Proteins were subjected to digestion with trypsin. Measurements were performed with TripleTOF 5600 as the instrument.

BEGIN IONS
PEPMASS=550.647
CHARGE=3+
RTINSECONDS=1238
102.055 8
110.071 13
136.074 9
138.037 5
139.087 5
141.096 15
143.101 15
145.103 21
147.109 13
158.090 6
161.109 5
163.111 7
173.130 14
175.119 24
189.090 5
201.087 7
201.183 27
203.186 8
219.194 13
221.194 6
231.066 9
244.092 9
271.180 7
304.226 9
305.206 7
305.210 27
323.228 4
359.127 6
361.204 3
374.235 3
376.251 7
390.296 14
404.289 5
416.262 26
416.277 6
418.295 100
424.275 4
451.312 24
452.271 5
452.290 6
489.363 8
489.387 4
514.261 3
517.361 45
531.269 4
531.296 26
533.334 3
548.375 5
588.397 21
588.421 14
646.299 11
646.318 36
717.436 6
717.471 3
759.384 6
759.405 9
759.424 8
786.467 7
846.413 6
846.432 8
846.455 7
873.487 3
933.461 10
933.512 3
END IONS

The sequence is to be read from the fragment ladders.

Precursor (3+) at m/z 550.647: neutral mass 1648.919 Da.

y ions: C-terminus first, starting mass water plus a proton (19.018):
y1 175.119: +156.101 = R
y3 416.262: +241.143 = a gap that may be L/I + Q (this step gives no order)
y4 531.296: +115.034 = D
y5 646.318: +115.022 = D
y6 759.405: +113.087 = L/I
y7 846.432: +87.027 = S
y8 933.461: +87.029 = S
Step from the final y ion to the whole peptide (MH+): 716.47 = a gap (residues unknown)

The b ions, taken from the N-terminus, build up from a proton (1.007):
b1 418.295: +417.288 = L/I with the terminal +304.21
b2 517.361: +99.066 = V
b3 588.397: +71.036 = A
b4 717.436: +129.039 = E

Together the steps give (+304.21)-LVAESSLDD[241.143]R, with each open stretch written as its mass. L is written for L/I.

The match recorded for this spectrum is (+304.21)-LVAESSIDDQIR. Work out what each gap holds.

241.143 Da is QI, whose residues add up to 241.143.
Its calculated mass is 1648.894 Da, and the precursor gives 1648.919.

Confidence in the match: high, 90%
Marked peaks: 418.295 is b1, 517.361 is b2, 646.318 is y5, 305.210 is intact tag, 416.262 is y3, 531.296 is y4, 175.119 is y1, 588.397 is b3, 390.296 is a1, 933.461 is y8, 244.092 is int. DQ, 759.405 is y6, 489.363 is a2, 846.432 is y7, 102.055 is imm. E, 201.087 is int. AE, 271.180 is y2-NH3, 786.467 is b5-H2O, 158.090 is y1-NH3, 717.436 is b4, 873.487 is b6-H2O, 514.261 is y4-NH3